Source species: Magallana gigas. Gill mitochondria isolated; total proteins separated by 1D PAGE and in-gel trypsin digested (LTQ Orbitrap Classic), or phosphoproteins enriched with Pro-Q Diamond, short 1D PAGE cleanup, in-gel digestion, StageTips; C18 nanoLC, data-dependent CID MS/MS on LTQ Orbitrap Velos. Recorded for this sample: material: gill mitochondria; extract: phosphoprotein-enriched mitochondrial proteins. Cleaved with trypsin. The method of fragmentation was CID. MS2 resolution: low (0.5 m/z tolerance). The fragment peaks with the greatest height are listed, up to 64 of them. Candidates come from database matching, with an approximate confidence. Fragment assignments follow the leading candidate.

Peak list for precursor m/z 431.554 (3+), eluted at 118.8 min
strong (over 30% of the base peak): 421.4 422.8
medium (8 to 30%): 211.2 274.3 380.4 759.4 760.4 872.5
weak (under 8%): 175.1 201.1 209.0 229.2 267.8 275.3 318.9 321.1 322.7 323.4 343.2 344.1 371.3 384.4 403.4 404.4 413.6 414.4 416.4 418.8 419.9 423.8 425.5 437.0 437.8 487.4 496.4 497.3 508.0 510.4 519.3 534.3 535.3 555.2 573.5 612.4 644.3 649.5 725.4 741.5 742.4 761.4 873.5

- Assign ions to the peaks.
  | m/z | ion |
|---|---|
| 274.3 | y2 +VR |
| 421.4 | y3 +F |
| 211.2 | y3(2+) |
| 534.3 | y4 +I |
| 267.8 | y4(2+) |
| 508.0 | y8(2+) |
| 573.5 | y9(2+) +M |
| 644.3 | b5 |
| 322.7 | b5(2+) |
| 759.4 | b6 +D |
| 380.4 | b6(2+) |
| 872.5 | b7 +I |
| 510.4 | b8(2+) +F |
| 535.3 | y4 isotope |
| 760.4 | b6 isotope |
| 873.5 | b7 isotope |

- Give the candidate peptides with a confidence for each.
  FMHLDDIFVR, probability 0.99

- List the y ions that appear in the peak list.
  y2, y3, y4, y8 and y9.

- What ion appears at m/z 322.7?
  That's b5(2+) at m/z 322.7, in other words the first 5 residues (FMHLD), charge 2+.

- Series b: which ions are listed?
  b5, b6, b7 and b8.